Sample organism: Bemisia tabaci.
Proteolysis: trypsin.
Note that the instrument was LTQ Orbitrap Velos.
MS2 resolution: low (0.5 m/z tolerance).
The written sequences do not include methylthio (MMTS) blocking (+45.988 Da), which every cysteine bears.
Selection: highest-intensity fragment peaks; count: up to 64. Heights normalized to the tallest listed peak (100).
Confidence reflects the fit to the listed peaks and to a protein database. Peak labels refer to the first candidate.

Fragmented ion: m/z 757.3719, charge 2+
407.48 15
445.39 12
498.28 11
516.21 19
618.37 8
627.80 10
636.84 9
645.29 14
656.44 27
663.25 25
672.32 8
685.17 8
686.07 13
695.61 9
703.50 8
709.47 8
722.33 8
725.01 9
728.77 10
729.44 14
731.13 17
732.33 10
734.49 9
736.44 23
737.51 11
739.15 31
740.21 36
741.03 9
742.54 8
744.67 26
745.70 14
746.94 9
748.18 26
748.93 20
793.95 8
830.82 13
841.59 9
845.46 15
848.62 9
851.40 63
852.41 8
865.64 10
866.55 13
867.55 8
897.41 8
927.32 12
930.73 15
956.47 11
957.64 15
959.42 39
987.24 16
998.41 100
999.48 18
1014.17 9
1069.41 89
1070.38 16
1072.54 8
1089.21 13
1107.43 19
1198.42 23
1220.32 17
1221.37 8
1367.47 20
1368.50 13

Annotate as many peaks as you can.
445.39: b4; 498.28: b5-H2O; 516.21: b5; 645.29: b6-H2O; 656.44: y11++; 663.25: b6; 736.44: y6; 737.51: y6 isotope; 748.18: prec-H2O++; 851.40: y7; 852.41: y7 isotope; 998.41: y8; 999.48: y8 isotope; 1069.41: y9; 1070.38: y9 isotope; 1107.43: b10; 1198.42: y10; 1220.32: b11; 1221.37: b11 isotope; 1367.47: b12; 1368.50: b12 isotope

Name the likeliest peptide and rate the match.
{"SDLEAFDDTILFK": 0.99}

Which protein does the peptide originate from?
Endoplasmic reticulum lectin 1 (BEMITA_LOCUS9169, A0A9P0AH63), residues 17 to 29.

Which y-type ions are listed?
y6, y7, y8, y9, y10 and y11.

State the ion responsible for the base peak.
Ion y8 is the peak at m/z 998.41: the last 8 residues (FDDTILFK), charge 1+.

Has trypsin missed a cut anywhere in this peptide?
Zero missed sites.